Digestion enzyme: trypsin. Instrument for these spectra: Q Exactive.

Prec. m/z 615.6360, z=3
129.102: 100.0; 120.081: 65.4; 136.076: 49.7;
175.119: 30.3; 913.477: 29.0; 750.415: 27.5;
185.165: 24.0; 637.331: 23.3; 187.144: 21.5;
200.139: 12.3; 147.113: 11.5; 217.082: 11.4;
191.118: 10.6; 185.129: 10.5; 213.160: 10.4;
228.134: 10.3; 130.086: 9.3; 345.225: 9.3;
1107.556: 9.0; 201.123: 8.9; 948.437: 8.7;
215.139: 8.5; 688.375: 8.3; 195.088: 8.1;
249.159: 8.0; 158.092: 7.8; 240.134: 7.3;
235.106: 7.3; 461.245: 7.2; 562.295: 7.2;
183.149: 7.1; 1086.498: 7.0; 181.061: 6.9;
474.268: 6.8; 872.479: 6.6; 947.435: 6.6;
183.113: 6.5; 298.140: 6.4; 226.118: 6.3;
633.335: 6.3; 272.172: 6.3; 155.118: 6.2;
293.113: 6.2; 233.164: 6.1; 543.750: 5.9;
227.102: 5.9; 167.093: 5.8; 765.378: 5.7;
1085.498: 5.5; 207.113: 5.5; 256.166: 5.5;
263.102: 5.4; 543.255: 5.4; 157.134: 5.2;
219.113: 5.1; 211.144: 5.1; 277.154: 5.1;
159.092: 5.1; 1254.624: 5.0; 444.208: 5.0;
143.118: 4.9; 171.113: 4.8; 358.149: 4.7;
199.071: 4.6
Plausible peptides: {"DEKAFFGHYLYEVAR": "secure, 99%"}
PTMs: none
Mass error: -1.7 ppm
Share of listed intensity explained: 37%
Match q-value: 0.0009
Measured neutral mass: 1843.886 Da
Order not fixed by the main ion series: D1-A4, G7-H8, V13-A14
Fragment assignments: 175.119 is y_1 | 345.225 is y_3 | 474.268 is y_4 | 637.331 is y_5 | 750.415 is y_6 | 913.477 is y_7 | 1107.556 is y_9 | 1254.624 is y_10 | 444.208 is b_4 | 158.092 is y_1-NH3 | 217.082 is a_2 | 358.149 is internal GHY | 120.081 is imm. F | 136.076 is imm. Y